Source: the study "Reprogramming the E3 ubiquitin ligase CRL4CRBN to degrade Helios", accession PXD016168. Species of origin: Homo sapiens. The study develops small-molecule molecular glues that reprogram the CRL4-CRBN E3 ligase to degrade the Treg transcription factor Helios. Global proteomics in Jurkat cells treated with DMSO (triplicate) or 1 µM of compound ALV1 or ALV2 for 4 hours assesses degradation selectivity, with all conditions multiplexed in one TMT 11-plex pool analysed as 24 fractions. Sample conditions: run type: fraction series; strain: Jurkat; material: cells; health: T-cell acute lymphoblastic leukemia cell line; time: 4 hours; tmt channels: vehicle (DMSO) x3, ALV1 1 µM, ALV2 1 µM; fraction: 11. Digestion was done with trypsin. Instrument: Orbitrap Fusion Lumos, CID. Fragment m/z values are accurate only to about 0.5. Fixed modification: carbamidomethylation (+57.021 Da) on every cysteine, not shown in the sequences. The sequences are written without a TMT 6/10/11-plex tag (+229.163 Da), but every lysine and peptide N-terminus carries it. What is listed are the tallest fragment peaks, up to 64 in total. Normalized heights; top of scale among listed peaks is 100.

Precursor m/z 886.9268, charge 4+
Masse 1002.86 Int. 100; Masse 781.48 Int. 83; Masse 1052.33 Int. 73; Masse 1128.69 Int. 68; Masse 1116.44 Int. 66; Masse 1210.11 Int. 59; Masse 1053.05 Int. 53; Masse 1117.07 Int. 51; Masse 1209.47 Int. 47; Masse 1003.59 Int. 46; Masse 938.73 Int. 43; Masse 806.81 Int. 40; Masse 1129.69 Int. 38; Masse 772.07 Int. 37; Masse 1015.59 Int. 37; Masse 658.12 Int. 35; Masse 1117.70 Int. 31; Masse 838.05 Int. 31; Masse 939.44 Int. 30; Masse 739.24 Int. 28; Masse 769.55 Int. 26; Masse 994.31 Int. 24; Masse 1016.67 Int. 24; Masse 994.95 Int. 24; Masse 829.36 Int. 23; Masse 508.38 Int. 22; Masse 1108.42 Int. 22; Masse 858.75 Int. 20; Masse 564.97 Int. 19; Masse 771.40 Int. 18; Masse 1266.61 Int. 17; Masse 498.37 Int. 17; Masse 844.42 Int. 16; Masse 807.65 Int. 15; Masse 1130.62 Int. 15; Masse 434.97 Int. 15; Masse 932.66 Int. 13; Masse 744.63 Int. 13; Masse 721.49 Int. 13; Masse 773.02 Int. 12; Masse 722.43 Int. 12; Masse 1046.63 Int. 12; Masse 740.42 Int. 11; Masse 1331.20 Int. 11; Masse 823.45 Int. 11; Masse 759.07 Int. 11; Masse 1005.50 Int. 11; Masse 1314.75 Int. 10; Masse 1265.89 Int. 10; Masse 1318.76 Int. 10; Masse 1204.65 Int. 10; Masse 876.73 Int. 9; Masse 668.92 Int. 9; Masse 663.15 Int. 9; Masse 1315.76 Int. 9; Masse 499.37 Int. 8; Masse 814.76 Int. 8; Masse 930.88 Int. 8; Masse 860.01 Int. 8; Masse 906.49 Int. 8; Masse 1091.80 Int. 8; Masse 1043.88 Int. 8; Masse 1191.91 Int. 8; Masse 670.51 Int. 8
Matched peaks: y12^2 = 759.07 | y14^2 +AQ = 858.75 | y15^2 +C = 938.73 | y16^2 +Q = 1002.86 | y16^3 = 668.92 | y17^2 +V = 1052.33 | y18^2 +Q = 1116.44 | y18^3 = 744.63 | y19^2 +W = 1209.47 | y19^3 = 806.81 | y20^2 +L = 1265.89 | y20^3 = 844.42 | b4 = 498.37 | b9 = 1015.59 | b10 +L = 1128.69 | b11 +W = 1314.75 | y17-17^2 = 1043.88 | b7-18 = 721.49 | b15-18^2 = 906.49 | b9 13C = 1016.67 | b10 13C = 1129.69 | b11 13C = 1315.76
Shortlist:
#1 GPGGPGSFELWQVQCAQSFQAGHHYWEVR, probability 90%
Molecular formula: C158[13C]4H227N44[15N]O44S
Calculated mass: 3543.6734 Da
Share of listed intensity explained: 43%
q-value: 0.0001
Protein match: E3 ubiquitin-protein ligase TRIM65 (TRIM65, Q6PJ69)
Location: 361-389
Taxon: Homo sapiens
Residues the ladder does not order: G1-G4, P5-E9, A16-Q17, S18-R29